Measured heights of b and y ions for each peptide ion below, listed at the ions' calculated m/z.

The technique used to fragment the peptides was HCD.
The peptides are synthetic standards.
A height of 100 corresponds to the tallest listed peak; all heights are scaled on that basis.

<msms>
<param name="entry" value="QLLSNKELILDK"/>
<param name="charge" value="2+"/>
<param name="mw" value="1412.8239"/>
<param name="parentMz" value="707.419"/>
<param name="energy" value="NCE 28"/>
<moz>147.113 242.150 262.140 355.234 375.224 488.308 530.306 586.848 601.392 634.366 643.390 730.435 813.446 858.529 926.531 972.572 1039.615 1059.604 1152.699 1172.688 1267.726</moz>
<intensity>88 87 99 36 88 35 24 77 26 9 42 27 10 19 26 38 25 100 10 95 19</intensity>
<label>"y1" "b2" "y2" "b3" "y3" "y4" "y9^2" "y10^2" "y5" "b11^2" "y11^2" "y6" "b7" "y7" "b8" "y8" "b9" "y9" "b10" "y10" "b11"</label>
</msms>

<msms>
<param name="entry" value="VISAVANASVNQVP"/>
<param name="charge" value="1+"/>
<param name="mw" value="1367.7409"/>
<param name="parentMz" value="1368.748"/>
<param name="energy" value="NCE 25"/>
<moz>470.297 541.334 556.309 655.377 726.414 813.446 912.515 1026.558 1154.616 1253.685</moz>
<intensity>12 8 5 14 47 15 16 14 65 100</intensity>
<label>"b5" "b6" "y5" "b7" "b8" "b9" "b10" "b11" "b12" "b13"</label>
</msms>

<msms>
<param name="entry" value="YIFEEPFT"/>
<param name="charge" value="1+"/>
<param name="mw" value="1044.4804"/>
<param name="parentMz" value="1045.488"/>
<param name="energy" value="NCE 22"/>
<moz>267.134 277.155 364.187 424.223 493.229 553.266 622.272 682.308 769.340 779.361 926.429</moz>
<intensity>5 7 76 8 18 20 6 100 12 7 12</intensity>
<label>"y2" "b2" "y3" "b3" "y4" "b4" "y5" "b5" "y6" "b6" "b7"</label>
</msms>

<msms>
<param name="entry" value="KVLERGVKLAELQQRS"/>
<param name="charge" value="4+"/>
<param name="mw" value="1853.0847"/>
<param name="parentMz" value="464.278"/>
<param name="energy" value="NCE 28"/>
<moz>259.638 262.151 316.180 390.210 391.748 408.587 446.282 462.272 488.968 512.337 518.268 542.981 547.856 576.004 612.377 631.352 668.919 760.395 782.488 831.432</moz>
<intensity>6 6 13 68 6 10 19 6 6 6 100 55 10 87 19 35 10 13 6 6</intensity>
<label>"y4^2" "y2" "y5^2" "y3" "b7^2" "b11^3" "b12^3" "y12^3" "b13^3" "b9^2" "y4" "y14^3" "b10^2" "y15^3" "b11^2" "y5" "b12^2" "y6" "b7" "y7"</label>
</msms>

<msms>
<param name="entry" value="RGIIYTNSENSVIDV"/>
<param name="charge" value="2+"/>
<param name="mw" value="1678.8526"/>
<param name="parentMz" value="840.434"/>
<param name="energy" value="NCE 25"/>
<moz>118.086 233.113 327.214 346.197 440.298 445.266 453.246 517.767 532.298 574.788 603.361 618.304 667.839 704.409 724.381 781.894 818.452 905.484 1034.526 1148.569 1235.601 1240.569 1334.670 1447.754</moz>
<intensity>2 29 5 40 21 3 3 3 2 19 21 100 21 10 13 13 11 6 29 13 25 3 89 8</intensity>
<label>"y1" "y2" "b3" "y3" "b4" "y4" "b8^2" "b9^2" "y5" "b10^2" "b5" "b11^2" "b12^2" "b6" "b13^2" "b14^2" "b7" "b8" "b9" "b10" "b11" "y11" "b12" "b13"</label>
</msms>

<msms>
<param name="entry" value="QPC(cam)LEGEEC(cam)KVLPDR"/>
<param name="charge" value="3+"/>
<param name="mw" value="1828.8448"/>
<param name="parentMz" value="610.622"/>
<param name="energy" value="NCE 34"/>
<moz>175.119 226.119 290.146 364.227 387.199 444.242 499.233 500.283 508.763 599.351 601.795 666.317 685.297 722.859 727.446 802.874 814.340 851.400 887.477 1016.519 1202.583 1331.626</moz>
<intensity>77 38 6 5 91 15 4 100 6 89 42 27 3 15 30 7 7 3 20 10 7 5</intensity>
<label>"y1" "b2" "y2" "y6^2" "y3" "y7^2" "b4" "y4" "y8^2" "y5" "y10^2" "y11^2" "b6" "y12^2" "y6" "y13^2" "b7" "y14^2" "y7" "y8" "y10" "y11"</label>
</msms>

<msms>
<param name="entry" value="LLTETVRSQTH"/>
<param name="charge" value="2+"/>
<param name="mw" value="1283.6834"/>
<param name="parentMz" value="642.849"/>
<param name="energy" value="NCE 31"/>
<moz>156.077 227.175 257.124 328.223 414.720 472.215 479.241 529.765 558.313 565.314 586.307 628.316 727.385 813.483 828.432 957.475 1028.573 1058.522 1129.621 1171.607</moz>
<intensity>98 42 22 12 5 6 6 100 3 4 39 17 12 7 27 28 16 87 34 6</intensity>
<label>"y1" "b2" "y2" "b3" "y7^2" "y4" "y8^2" "y9^2" "b5" "b10^2" "y10^2" "y5" "y6" "b7" "y7" "y8" "b9" "y9" "b10" "y10"</label>
</msms>

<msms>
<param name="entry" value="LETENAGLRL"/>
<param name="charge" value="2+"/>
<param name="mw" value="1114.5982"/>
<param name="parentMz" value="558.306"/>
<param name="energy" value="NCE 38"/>
<moz>132.102 243.134 288.203 344.182 401.287 458.309 529.346 643.389 772.431 873.479 984.511 1002.521</moz>
<intensity>1 44 10 5 5 37 29 63 31 100 12 24</intensity>
<label>"y1" "b2" "y2" "b3" "y3" "y4" "y5" "y6" "y7" "y8" "b9" "y9"</label>
</msms>

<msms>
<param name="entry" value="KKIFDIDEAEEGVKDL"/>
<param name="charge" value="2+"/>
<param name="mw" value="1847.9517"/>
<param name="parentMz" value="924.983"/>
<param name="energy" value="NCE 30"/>
<moz>132.102 247.129 257.197 370.281 375.224 474.292 517.350 531.314 632.377 660.356 688.341 737.875 745.461 789.399 801.922 859.436 860.936 989.479 1060.567 1104.505 1189.610 1217.590 1332.617 1375.674 1474.742 1479.685</moz>
<intensity>4 4 48 52 100 6 19 25 27 21 15 17 21 12 10 54 25 19 10 19 13 13 12 12 13 13</intensity>
<label>"y1" "y2" "b2" "b3" "y3" "y4" "b4" "y5" "b5" "y6" "b12^2" "b13^2" "b6" "y7" "b14^2" "b15^2" "y15^2" "y9" "b9" "y10" "b10" "y11" "y12" "b12" "b13" "y13"</label>
</msms>

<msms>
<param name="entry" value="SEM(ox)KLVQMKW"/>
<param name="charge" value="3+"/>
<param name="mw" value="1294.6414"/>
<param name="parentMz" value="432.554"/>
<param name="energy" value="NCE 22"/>
<moz>205.097 217.082 296.649 303.152 333.192 346.183 352.686 364.117 402.725 416.715 464.233 466.773 492.212 540.291 592.291 604.812 605.296 691.360 704.365 804.444 832.423 963.464</moz>
<intensity>18 25 3 3 6 3 7 2 2 5 17 7 4 100 30 15 25 7 5 3 1 1</intensity>
<label>"y1" "b2" "y4^2" "b5^2" "y2" "y5^2" "b6^2" "b3" "y6^2" "b7^2" "y3" "y7^2" "b4" "y8^2" "y4" "y9^2" "b5" "y5" "b6" "y6" "b7" "b8"</label>
</msms>

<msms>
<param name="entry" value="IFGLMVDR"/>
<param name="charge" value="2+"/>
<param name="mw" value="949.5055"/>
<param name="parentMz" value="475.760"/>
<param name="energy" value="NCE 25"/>
<moz>175.119 261.160 290.146 318.181 389.214 419.218 431.265 520.255 633.339 690.360 837.429</moz>
<intensity>3 21 1 12 6 5 2 21 6 100 29</intensity>
<label>"y1" "b2" "y2" "b3" "y3" "y7^2" "b4" "y4" "y5" "y6" "y7"</label>
</msms>

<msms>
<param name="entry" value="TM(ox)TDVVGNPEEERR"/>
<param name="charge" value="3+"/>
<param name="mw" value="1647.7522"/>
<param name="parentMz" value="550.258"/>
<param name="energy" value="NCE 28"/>
<moz>166.114 175.119 249.090 331.220 350.138 408.204 465.165 493.736 543.270 592.805 650.318 663.302 700.842 774.360</moz>
<intensity>2 2 13 2 2 2 2 12 19 25 24 1 100 4</intensity>
<label>"y2^2" "y1" "b2" "y2" "b3" "y6^2" "b4" "y8^2" "y9^2" "y10^2" "y11^2" "b6" "y12^2" "y13^2"</label>
</msms>